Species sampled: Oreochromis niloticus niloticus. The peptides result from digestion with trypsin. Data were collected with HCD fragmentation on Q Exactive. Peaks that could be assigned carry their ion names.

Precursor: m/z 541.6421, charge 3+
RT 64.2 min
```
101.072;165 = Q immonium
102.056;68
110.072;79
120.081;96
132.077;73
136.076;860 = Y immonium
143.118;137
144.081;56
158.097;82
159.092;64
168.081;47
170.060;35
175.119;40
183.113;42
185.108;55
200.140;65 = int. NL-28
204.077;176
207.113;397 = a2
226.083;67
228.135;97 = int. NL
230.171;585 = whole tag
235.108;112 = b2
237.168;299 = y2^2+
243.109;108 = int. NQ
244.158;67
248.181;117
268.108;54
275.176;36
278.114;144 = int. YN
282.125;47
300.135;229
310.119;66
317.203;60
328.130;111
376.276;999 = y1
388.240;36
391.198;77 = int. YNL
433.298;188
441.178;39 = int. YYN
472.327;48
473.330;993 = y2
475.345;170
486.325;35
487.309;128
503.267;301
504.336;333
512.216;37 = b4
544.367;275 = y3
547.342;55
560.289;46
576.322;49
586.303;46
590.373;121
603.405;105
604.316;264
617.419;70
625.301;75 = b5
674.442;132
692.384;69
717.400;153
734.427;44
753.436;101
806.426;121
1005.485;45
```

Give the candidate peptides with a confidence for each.
AYYNLLNQVAPK(+229.16), near certain, 99%

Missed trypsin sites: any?
Zero.